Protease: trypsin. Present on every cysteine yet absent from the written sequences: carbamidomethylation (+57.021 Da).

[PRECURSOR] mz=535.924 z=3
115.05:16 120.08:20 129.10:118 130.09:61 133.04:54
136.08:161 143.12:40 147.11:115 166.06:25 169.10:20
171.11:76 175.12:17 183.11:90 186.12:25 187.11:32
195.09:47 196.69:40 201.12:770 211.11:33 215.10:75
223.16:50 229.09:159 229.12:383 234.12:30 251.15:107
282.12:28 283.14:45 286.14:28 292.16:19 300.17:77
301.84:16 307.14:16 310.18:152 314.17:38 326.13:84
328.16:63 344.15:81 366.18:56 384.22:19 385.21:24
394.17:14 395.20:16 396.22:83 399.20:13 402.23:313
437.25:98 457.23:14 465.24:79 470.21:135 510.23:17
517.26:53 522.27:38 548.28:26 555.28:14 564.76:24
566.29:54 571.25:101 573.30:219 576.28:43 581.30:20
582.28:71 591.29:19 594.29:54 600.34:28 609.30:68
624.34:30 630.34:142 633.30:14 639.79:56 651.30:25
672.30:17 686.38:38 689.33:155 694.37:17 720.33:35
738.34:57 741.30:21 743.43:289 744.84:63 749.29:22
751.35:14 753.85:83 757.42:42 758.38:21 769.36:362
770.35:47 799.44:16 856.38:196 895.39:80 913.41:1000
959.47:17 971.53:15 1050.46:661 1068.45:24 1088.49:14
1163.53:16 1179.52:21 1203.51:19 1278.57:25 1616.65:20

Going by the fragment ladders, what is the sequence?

Precursor record: m/z 535.924 | charge 3+ | neutral mass 1604.750 Da.

Stepping through the y ions from the C-terminus, beginning from water plus a proton (19.018):
y1 147.11: +128.09 = K
y2 310.18: +163.07 = Y
y3 470.21: +160.03 = C(+57.02)
y4 571.25: +101.04 = T
y5 672.30: +101.05 = T
y6 769.36: +97.06 = P
y7 856.38: +87.02 = S
y8 913.41: +57.03 = G
y9 1050.46: +137.05 = H
y11 1278.57: +228.11 = a gap (could be D + L/I, or E + V, or M + P, in either order)
Difference between MH+ and the last y ion: 327.19 = residues left unassigned

Partial sequence: [327.19 Da][228.11 Da]HGSPTTCYK.

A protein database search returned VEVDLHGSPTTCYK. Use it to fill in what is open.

327.19 Da is VEV, whose residues add up to 327.179.
228.11 Da is DL, whose residues add up to 228.111.
Total: 1604.750 Da calculated, 1604.750 Da from the precursor.

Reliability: near certain
Peak labels: 129.10 [y1-H2O] | 130.09 [y1-NH3] | 133.04 [imm. C(cam)] | 136.08 [imm. Y] | 147.11 [y1] | 187.11 [internal VD-CO] | 195.09 [internal HG] | 201.12 [a2] | 211.11 [b2-H2O] | 215.10 [internal VD] | 223.16 [internal LH-CO] | 229.12 [b2] | 251.15 [internal LH] | 282.12 [internal HGS] | 286.14 [internal SPT] | 292.16 [y2-H2O] | 310.18 [y2] | 326.13 [internal EVD-H2O] | 344.15 [internal EVD] | 366.18 [internal DLH] | 395.20 [internal LHGS] | 457.23 [internal EVDL] | 465.24 [internal VDLH] | 470.21 [y3] | 571.25 [y4] | 582.28 [y10^2] | 639.79 [y11^2] | 672.30 [y5] | 689.33 [y12^2] | 744.84 [y13-H2O^2] | 751.35 [y6-H2O] | 753.85 [y13^2] | 769.36 [y6] | 856.38 [y7] | 895.39 [y8-H2O] | 913.41 [y8] | 1050.46 [y9] | 1278.57 [y11]